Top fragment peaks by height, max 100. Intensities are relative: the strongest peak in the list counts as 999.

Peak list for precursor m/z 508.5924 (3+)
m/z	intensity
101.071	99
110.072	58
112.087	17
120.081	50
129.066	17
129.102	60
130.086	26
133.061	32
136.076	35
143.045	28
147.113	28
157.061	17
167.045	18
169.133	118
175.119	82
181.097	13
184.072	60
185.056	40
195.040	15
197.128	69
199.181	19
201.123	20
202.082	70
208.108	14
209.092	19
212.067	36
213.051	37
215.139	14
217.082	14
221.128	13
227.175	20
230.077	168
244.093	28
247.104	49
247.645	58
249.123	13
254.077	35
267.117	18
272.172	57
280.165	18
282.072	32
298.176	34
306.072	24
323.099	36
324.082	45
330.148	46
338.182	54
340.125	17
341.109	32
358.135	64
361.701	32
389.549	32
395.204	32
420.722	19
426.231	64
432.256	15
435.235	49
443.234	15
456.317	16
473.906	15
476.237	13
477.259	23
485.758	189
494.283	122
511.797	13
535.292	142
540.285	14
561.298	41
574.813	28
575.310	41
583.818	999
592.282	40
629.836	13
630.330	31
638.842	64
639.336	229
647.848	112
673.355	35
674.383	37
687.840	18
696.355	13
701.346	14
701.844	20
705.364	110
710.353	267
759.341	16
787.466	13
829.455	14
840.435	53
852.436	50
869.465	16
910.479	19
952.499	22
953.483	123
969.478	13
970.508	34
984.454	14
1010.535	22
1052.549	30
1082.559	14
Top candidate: NDQPVTFLDRYR
P(correct): 99%
PTMs: none | Error: +1.7 ppm | Intensity explained: 70% | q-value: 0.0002 | Protein match: Myomesin-3 (MYOM3, Q5VTT5) | Protein's organism: Homo sapiens | Precursor neutral mass: 1522.755 Da | Order not shown by the fragments: L8-D9
Ion assignments:
mz,ion
175.119,y1
338.182,y2
494.283,y3
247.645,y3++
361.701,y5++
869.465,y6
435.235,y6++
970.508,y7
485.758,y7++
535.292,y8++
583.818,y9++
389.549,y9+++
647.848,y10++
705.364,y11++
230.077,b2
358.135,b3
477.259,y3-NH3
592.282,y4-NH3
852.436,y6-NH3
426.231,y6-H2O++
952.499,y7-H2O
953.483,y7-NH3
1052.549,y8-NH3
574.813,y9-H2O++
575.310,y9-NH3++
638.842,y10-H2O++
639.336,y10-NH3++
696.355,y11-H2O++
212.067,b2-H2O
213.051,b2-NH3
340.125,b3-H2O
341.109,b3-NH3
202.082,a2
169.133,int PV-CO
197.128,int PV
201.123,int VT
221.128,int TF-CO
244.093,int DQ
249.123,int TF
280.165,int PVT-H2O
298.176,int PVT
673.355,int PVTFLD
101.071,imm(Q)
112.087,imm(R-NH3)
120.081,imm(F)
136.076,imm(Y)

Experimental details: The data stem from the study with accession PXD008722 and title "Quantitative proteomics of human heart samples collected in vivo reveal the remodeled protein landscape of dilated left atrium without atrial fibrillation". organism=Homo sapiens. Conditions of this sample: material: right atrium biopsy; clinical group: mitral valve regurgitation; fraction: 6. Protease used: trypsin. The instrument in this experiment was Q Exactive; ions were fragmented by HCD.